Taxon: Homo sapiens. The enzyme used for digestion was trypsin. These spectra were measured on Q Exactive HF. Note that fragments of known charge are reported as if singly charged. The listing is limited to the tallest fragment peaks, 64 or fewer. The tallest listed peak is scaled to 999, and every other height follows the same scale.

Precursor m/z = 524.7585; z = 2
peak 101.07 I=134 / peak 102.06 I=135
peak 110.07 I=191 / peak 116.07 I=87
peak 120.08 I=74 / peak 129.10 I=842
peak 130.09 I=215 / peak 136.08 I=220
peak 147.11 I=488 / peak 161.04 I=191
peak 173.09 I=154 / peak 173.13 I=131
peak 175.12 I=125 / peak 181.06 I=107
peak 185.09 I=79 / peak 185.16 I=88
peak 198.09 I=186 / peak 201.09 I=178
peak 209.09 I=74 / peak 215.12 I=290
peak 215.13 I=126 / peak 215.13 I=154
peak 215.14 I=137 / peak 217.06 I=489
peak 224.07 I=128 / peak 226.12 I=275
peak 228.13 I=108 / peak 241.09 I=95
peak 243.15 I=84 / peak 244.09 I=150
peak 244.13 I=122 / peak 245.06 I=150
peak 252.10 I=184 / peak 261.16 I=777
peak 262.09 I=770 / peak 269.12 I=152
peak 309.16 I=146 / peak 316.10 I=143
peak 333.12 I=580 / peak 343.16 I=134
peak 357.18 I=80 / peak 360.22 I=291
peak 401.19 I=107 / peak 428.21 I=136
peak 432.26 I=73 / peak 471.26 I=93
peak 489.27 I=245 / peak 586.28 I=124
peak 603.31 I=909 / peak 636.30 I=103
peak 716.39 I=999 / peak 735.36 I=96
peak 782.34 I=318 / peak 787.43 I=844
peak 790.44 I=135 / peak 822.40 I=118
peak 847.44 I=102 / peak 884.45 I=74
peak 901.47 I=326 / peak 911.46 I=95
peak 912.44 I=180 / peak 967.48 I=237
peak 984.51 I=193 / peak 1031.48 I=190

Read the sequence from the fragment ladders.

The neutral mass of the precursor (m/z 524.7585, 2+) is 1047.502 Da.

Start at 19.018 (water plus a proton) and follow the y series from the C-terminus:
y1 147.11: +128.09 = K
y2 261.16: +114.05 = N
y3 360.22: +99.06 = V
y4 489.27: +129.05 = E
y5 603.31: +114.04 = N
y6 716.39: +113.08 = L/I
y7 787.43: +71.04 = A
y8 901.47: +114.04 = N
Delta (MH+ - last y): 147.04 = M(+15.99)

Series: b; read from: N-terminus; start: a proton (1.007):
b2 262.09: +261.08 = maybe C(+57.02) + T, or M(+15.99) + N; order not shown
b3 333.12: +71.03 = A

Result: M[Oxidation]NALNEVNK, 1047.502 Da (calculated). Telling L from I takes more than these masses.

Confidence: 99%
What each peak is: {"y1 +K": 147.11, "y2 +N": 261.16, "y3 +V": 360.22, "y4 +E": 489.27, "y5 +N": 603.31, "y6 +L": 716.39, "y7 +A": 787.43, "y8 +N": 901.47, "b2 +M[Oxidation]N": 262.09, "b3 +A": 333.12, "y1-H2O": 129.10, "y1-NH3": 130.09, "y2-H2O": 243.15, "y2-NH3": 244.13, "y4-H2O": 471.26, "y5-NH3": 586.28, "y8-NH3": 884.45, "b2-CH4SO": 198.09, "b2-NH3": 245.06, "b3-CH4SO": 269.12, "b3-NH3": 316.10, "internal LN": 228.13, "internal NE": 244.09, "internal NEV": 343.16, "internal LNE": 357.18, "internal ALNE": 428.21, "Imm-E": 102.06}